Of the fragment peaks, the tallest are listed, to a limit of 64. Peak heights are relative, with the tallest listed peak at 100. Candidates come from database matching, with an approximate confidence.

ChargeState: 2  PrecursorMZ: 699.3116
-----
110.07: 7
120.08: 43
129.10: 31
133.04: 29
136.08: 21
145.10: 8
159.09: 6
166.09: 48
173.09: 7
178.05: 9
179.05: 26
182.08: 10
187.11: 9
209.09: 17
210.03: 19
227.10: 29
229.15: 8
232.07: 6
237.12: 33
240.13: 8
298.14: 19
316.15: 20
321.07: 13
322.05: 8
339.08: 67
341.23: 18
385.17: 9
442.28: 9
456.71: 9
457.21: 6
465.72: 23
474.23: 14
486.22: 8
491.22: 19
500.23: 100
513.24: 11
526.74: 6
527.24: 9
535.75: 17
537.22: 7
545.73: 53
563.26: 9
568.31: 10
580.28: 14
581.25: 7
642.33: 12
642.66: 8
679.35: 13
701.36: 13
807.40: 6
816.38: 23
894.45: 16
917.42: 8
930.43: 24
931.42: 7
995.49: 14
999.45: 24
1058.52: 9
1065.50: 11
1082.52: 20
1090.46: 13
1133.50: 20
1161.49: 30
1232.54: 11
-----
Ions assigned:
| m/z | ion |
|---|---|
| 166.09 | y1 |
| 237.12 | y2 |
| 341.23 | b3 |
| 442.28 | b4 |
| 701.36 | b7 |
| 816.38 | b8 |
| 930.43 | b9 |
| 465.72 | b9++ |
| 1090.46 | b10 |
| 545.73 | b10++ |
| 1161.49 | b11 |
| 581.25 | b11++ |
| 1232.54 | b12 |
| 456.71 | b9-H2O++ |
| 457.21 | b9-NH3++ |
| 537.22 | b10-NH3++ |
| 1133.50 | a11 |
| 120.08 | F immonium |
| 133.04 | C(cam) immonium |
Ranked matches: {"RLATGSDDNC[Carbamidomethyl]AAF": 0.99}
Chemical formula: C56H88N18O22S; Calculated mass: 1396.6041 Da; Mass error: +3.2 ppm; Intensity explained: 37%; Bonds covered: 8 of 12; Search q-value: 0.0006; From protein: WD repeat-containing protein 1 (WDR1, O75083); Protein positions: 161-173; Taxon: Homo sapiens

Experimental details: Source species: Homo sapiens. Experimental condition: material: prefrontal cortex, sarkosyl-insoluble filament extract; clinical group: FTLD-TDP type C; extract: sarkosyl-insoluble, chymotrypsin digest; fraction: 1. The digesting enzyme was chymotrypsin. Recorded with HCD fragmentation (instrument: Q Exactive Plus).